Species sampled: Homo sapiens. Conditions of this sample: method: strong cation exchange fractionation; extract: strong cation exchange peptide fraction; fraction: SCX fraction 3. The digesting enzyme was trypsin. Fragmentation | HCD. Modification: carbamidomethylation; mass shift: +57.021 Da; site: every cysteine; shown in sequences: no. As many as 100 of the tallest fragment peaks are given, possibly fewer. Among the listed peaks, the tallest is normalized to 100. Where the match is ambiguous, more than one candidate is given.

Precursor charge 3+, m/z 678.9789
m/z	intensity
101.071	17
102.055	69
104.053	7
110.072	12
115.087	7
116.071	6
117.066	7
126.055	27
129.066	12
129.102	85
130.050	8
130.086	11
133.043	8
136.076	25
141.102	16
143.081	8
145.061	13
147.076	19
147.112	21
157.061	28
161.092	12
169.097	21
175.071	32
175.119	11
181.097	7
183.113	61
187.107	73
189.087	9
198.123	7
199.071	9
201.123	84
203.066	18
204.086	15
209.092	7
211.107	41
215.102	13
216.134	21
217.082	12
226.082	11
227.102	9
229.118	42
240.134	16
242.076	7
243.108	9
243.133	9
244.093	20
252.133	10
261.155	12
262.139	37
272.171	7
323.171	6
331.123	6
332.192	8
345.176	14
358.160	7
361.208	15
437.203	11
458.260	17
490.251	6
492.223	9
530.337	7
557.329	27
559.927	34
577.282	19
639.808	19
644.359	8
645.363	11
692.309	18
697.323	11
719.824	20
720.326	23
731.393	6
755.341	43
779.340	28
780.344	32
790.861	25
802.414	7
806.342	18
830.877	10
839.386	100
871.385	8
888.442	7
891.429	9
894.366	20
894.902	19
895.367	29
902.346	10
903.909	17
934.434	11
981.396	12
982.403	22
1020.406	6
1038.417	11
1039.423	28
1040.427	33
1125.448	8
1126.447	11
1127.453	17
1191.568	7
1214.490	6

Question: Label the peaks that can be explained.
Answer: 101.071 imm(Q), 102.055 a1, 129.102 y1-H2O, 130.086 y1-NH3, 133.043 imm(C(cam)), 147.112 y1, 201.123 a2, 211.107 b2-H2O, 229.118 b2, 240.134 PAA internal, 261.155 y2, 332.192 y3, 345.176 SGTV internal, 358.160 b3, 437.203 b4-H2O, 492.223 y4, 559.927 y16+++, 639.808 y12++, 719.824 y13++, 720.326 y13++ M+1, 755.341 y14++, 790.861 y15++, 806.342 y7, 830.877 y16-NH3++, 839.386 y16++, 894.902 y17-H2O++, 903.909 y17++, 934.434 y8, 1191.568 y11

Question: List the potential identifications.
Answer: EVEPAACSGTVKGEQCANK
Reliability: 99%
Next best: none close